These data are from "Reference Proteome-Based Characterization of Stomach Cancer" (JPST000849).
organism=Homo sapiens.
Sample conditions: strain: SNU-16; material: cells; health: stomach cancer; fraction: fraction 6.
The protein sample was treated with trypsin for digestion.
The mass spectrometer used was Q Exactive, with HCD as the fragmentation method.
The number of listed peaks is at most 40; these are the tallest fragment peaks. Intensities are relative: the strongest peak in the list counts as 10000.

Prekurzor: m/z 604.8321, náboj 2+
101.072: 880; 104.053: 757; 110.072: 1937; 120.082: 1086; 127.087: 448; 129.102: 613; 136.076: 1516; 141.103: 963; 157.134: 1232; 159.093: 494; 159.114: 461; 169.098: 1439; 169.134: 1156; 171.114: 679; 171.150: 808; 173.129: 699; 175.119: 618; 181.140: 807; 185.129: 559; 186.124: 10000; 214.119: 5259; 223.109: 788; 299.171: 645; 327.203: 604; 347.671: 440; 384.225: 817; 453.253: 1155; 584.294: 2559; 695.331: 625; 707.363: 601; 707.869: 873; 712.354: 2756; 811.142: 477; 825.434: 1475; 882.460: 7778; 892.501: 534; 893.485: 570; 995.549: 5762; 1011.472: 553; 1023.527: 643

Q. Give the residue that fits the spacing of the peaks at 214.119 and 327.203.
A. Subtraction gives 113.084, which matches the residue mass of leucine or isoleucine (L/I) (113.084).

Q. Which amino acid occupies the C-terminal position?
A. R = arginine.

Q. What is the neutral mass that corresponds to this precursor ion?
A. Applying (m/z − 1.00728) × 2 yields 1207.650 Da.

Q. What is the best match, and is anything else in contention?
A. NVIGLQMGTNR(+6) 99%

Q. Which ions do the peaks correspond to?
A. imm. Q at 101.072 | imm. M at 104.053 | internal IG at 171.114 | y1 at 181.140 | a2 at 186.124 | b2 at 214.119 | internal GLQ at 299.171 | b3 at 327.203 | y6-H2O²⁺ at 347.671 | b4 at 384.225 | y4 at 453.253 | y5 at 584.294 | y6-NH3 at 695.331 | y6 at 712.354 | y7 at 825.434 | y8 at 882.460 | y9 at 995.549